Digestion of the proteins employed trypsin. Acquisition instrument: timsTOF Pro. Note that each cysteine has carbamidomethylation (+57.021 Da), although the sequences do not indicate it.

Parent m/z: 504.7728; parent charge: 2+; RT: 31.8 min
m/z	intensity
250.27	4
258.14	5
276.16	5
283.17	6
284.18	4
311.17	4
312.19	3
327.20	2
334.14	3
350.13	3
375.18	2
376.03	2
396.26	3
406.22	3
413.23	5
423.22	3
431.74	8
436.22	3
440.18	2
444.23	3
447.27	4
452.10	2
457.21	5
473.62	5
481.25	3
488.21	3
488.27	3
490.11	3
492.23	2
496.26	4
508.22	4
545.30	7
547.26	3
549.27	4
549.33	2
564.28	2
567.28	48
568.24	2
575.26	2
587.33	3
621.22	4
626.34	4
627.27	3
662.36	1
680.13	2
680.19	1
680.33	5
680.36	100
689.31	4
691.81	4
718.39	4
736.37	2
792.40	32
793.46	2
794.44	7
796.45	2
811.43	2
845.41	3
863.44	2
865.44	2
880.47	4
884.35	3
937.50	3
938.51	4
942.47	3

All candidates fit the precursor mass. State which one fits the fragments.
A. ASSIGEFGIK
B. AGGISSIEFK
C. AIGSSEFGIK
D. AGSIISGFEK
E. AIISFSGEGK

D.

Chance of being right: 99%
Fragment matches: y2 276.16; y3 423.22; y5 567.28; y6 680.36; y8 880.47; y9 937.50; y2-H2O 258.14; y5-H2O 549.27; y8-H2O²⁺ 431.74; parent-NH3²⁺ 496.26; int GFE 334.14